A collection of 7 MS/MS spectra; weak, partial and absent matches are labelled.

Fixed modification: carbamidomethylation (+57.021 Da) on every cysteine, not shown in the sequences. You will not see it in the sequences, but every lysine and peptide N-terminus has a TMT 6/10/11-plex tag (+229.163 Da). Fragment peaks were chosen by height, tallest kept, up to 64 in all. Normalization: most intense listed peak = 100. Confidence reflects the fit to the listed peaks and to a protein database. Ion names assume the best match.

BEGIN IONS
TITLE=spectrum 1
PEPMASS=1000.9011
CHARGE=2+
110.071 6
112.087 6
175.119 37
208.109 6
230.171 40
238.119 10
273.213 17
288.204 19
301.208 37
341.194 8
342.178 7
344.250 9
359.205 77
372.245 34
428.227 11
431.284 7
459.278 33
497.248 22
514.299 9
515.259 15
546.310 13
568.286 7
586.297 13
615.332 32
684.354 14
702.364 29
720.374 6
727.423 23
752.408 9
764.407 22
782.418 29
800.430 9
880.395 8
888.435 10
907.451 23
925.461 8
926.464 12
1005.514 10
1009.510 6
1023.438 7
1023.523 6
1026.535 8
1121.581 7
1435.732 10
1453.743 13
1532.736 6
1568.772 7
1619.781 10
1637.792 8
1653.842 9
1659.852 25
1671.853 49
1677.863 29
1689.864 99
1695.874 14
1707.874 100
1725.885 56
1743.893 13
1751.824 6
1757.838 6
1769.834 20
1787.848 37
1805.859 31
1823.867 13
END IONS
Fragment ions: y1 +R 175.119 | y3 +PS 359.205 | y8 880.395 | b1 +A 301.208 | b2 +A 372.245 | b3 +S 459.278 | b4 +S 546.310 | y3-H2O 341.194 | y3-NH3 342.178 | y4-H3PO4 428.227 | y5-H3PO4 515.259 | y6-H3PO4 586.297 | y8-H3PO4 782.418 | y10-H3PO4 926.464 | y11-H3PO4 1023.523 | b5-H3PO4 615.332 | b9-H3PO4 1023.438 | a1 273.213 | a2 344.250 | a3 431.284 | imm. R-NH3 112.087 | cleaved tag 230.171
ID: AASSS[Phospho]S[Phospho]PGSPVASS[Phospho]PSR 0.35 or AASSSS[Phospho]PGS[Phospho]PVASS[Phospho]PSR 0.30 or AASSS[Phospho]SPGS[Phospho]PVASS[Phospho]PSR 0.30
Localization is not certain.
Species: Homo sapiens
Observed mass: 1999.788 Da

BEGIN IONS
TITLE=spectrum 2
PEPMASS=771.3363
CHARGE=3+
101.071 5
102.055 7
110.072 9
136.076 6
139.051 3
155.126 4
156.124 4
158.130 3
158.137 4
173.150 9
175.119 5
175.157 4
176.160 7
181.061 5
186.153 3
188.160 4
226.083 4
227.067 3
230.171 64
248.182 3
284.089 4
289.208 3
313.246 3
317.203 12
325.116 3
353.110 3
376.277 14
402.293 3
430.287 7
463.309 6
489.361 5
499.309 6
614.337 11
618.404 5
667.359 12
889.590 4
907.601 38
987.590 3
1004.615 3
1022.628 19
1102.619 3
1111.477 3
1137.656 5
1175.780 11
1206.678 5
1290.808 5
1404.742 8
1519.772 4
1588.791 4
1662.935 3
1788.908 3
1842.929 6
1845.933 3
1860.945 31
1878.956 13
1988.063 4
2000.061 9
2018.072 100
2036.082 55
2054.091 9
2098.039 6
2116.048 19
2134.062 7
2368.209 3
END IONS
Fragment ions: y1 +K 376.277 | y2 +S 463.309 | y4 +SK 907.601 | y5 +D 1022.628 | y6 +D 1137.656 | b1 +S 317.203 | b2 +L 430.287 | y4-H2O 889.590 | y5-H2O 1004.615 | y7-H3PO4 1206.678 | b3-H3PO4 499.309 | b4-H3PO4 614.337 | a1 289.208 | a2 402.293 | imm. E 102.055 | cleaved tag 230.171
ID: SLS[Phospho]DS[Phospho]ES[Phospho]DDSKSK 0.98
Monoisotopic mass: 2310.9879 Da
Backbone bonds with an ion: 7 of 12
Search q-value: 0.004
Species: Homo sapiens
Observed mass: 2310.987 Da

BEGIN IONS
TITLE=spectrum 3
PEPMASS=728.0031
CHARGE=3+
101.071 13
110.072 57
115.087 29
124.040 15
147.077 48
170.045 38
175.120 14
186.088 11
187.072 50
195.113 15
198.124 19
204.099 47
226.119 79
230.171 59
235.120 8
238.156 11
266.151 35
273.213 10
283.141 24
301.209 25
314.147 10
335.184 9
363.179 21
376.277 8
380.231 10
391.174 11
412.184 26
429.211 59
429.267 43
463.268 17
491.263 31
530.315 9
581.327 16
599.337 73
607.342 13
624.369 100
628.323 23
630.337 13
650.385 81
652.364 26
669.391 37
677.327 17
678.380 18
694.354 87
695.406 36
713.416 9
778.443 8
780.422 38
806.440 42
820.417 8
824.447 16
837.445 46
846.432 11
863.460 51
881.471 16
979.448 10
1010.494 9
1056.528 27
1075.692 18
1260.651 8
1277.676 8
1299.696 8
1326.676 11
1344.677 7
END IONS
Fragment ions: y1 +Q 147.077 | y2 +G 204.099 | y4 +PQ 429.211 | y7 +PPA 694.354 | y10 +PQH 1056.528 | b1 +A 301.209 | b2 +Q 429.267 | b3 +T 530.315 | b7 979.448 | y2-H2O 186.088 | y2-NH3 187.072 | y3-H2O 314.147 | y4-NH3 412.184 | y7-NH3 677.327 | b4-H3PO4 599.337 | b6-H3PO4 824.447 | b7-H3PO4 881.471 | a1 273.213 | internal PPA 266.151 | internal PQG 283.141 | internal PQH 363.179 | internal PPAPQ 491.263 | internal PQHPPA 628.323 | imm. Q 101.071 | imm. H 110.072 | cleaved tag 230.171
ID: AQTS[Phospho]PQGM[Oxidation]PQHPPAPQGQ 0.98
Monoisotopic mass: 2180.9877 Da
Backbone bonds with an ion: 9 of 17
Species: Homo sapiens
Observed mass: 2180.987 Da

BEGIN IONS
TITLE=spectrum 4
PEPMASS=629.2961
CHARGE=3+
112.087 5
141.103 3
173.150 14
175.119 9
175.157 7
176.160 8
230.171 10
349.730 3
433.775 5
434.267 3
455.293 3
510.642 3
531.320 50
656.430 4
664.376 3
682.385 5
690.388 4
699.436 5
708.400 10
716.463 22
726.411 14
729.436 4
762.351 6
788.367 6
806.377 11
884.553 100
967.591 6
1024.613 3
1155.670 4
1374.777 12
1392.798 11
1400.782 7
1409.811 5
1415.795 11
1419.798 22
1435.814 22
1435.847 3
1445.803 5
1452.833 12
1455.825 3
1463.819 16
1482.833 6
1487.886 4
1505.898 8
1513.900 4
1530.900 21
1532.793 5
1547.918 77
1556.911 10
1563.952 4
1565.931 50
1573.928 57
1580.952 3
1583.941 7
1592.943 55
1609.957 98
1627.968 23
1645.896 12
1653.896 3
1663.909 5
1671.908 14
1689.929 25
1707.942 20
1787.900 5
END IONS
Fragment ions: y1 +R 175.119 | y4 +PKS 716.463 | y6 +PA 884.553 | y4-NH3 699.436 | y4-H2O++ 349.730 | y6-H2O++ 433.775 | y6-NH3++ 434.267 | y7-H3PO4 967.591 | b2-H3PO4 455.293 | imm. R-NH3 112.087 | cleaved tag 230.171
ID: S[Phospho]RS[Phospho]TT[Phospho]PAPKSR 0.35 or S[Phospho]RST[Phospho]T[Phospho]PAPKSR 0.25 or SRS[Phospho]T[Phospho]T[Phospho]PAPKSR 0.05
Localization is not certain.
Observed mass: 1884.866 Da

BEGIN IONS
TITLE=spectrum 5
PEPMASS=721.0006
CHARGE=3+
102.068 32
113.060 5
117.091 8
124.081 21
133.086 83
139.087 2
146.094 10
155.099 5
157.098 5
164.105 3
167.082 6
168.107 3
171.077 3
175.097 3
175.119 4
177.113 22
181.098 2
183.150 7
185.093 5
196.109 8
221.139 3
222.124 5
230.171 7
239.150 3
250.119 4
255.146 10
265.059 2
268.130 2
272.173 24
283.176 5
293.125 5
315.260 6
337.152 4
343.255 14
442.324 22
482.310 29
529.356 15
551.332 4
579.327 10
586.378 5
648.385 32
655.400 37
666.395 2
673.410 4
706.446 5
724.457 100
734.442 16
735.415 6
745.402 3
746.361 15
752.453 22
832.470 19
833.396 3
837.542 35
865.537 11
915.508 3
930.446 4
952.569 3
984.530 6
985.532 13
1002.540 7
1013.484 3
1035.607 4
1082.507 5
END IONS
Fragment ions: y1 +R 175.119 | y2 +P 272.173 | y4 +PL 482.310 | y6 +PS[Phospho] 746.361 | y7 +S 833.396 | y8 +P 930.446 | b1 +I 343.255 | b2 +V 442.324 | b3 +S 529.356 | b4 +G 586.378 | b5 +S 673.410 | y2-NH3 255.146 | y5-H3PO4 551.332 | y6-H3PO4 648.385 | y7-H3PO4 735.415 | y8-H3PO4 832.470 | y9-H3PO4 1013.484 | b5-H2O 655.400 | b6-H2O 752.453 | b7-H2O 865.537 | b8-H3PO4 952.569 | a1 315.260 | cleaved tag 230.171
ID: IVSGSPIS[Phospho]T[Phospho]PSPS[Phospho]PLPR 0.50 or IVSGS[Phospho]PIST[Phospho]PSPS[Phospho]PLPR 0.40
Localization is not certain.
Species: Homo sapiens
Observed mass: 2159.980 Da

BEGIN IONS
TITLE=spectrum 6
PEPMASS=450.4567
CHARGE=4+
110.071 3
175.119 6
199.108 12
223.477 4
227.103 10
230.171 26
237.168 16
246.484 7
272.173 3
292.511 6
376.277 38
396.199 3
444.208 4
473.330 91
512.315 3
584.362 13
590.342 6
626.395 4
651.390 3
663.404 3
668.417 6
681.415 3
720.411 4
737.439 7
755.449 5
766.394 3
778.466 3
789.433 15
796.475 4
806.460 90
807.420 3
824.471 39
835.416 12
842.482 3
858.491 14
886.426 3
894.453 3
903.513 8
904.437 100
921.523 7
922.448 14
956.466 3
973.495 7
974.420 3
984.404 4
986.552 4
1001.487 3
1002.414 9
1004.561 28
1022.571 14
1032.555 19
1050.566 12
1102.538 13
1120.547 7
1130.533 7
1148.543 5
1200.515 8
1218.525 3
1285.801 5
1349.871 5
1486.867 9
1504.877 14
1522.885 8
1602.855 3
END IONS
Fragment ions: y1 +K 376.277 | y2 +P 473.330 | y2++ 237.168 | b4 766.394 | y3-H2O 584.362 | y4-H2O 681.415 | b3-H3PO4 512.315 | b4-H3PO4 668.417 | b5-H3PO4 835.416 | b6-H3PO4 1002.414 | cleaved tag 230.171
ID: RGS[Phospho]RS[Phospho]S[Phospho]PEPK 0.60
Observed mass: 1797.798 Da

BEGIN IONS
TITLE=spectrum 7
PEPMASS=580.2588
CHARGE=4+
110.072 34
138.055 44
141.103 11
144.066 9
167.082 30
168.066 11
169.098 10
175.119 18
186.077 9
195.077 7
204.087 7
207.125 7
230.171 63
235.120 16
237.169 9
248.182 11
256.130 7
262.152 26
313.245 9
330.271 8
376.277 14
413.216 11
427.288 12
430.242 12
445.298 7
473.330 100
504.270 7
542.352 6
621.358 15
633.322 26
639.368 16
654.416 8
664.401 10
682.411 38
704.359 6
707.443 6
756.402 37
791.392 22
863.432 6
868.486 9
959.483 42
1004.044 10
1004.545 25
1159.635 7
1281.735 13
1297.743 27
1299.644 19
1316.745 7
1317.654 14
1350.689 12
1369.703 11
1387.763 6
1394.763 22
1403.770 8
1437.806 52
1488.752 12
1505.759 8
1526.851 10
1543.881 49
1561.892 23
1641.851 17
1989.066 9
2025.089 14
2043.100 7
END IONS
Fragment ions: none made
ID: unidentified
Observed mass: 2317.006 Da

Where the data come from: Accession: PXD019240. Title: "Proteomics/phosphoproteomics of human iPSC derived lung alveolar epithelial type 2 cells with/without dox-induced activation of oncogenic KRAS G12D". The sample originates from Homo sapiens. The digest was prepared with trypsin. The instrument in this experiment was Q Exactive HF-X. Charge deconvolution was applied to those fragments whose charge was readable.